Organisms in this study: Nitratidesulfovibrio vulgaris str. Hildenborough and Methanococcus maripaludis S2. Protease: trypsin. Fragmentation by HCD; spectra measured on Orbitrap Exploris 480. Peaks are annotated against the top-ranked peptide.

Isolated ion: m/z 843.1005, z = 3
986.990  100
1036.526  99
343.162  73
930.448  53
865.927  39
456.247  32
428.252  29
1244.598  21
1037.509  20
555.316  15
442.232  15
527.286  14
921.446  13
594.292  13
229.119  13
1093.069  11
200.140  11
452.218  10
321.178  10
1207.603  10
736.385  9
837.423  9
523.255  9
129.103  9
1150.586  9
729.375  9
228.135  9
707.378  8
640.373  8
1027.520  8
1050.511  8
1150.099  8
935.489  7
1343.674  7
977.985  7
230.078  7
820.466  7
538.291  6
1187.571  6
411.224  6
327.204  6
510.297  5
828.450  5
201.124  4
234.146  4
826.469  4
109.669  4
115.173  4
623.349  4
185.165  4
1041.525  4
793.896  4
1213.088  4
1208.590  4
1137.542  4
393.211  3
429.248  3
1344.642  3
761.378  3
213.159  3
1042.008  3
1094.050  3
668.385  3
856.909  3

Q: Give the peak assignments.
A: 234.146 is y2; 321.178 is y3; 452.218 is y4; 523.255 is y5; 594.292 is y6; 707.378 is y7; 820.466 is y8; 935.489 is y9; 1050.511 is y10; 1187.571 is y11; 1244.598 is y12; 1343.674 is y13; 736.385 is y14++; 793.896 is y15++; 837.423 is y16++; 865.927 is y17++; 930.448 is y18++; 986.990 is y19++; 1036.526 is y20++; 1093.069 is y21++; 1150.099 is y22++; 1207.603 is y23++; 229.119 is b2; 343.162 is b3; 456.247 is b4; 555.316 is b5; 129.103 is y1-H2O; 921.446 is y18-H2O++; 977.985 is y19-H2O++; 1027.520 is y20-H2O++; 538.291 is b5-NH3; 201.124 is a2; 428.252 is a4; 185.165 is int(IV-CO); 200.140 is int(NI-CO); 213.159 is int(IV); 228.135 is int(NI); 230.078 is int(DN); 327.204 is int(NIV); 442.232 is int(DNIV)

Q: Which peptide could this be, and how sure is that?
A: {"IDNIVIEGSDKVGHDDILAAMSSK": 0.99}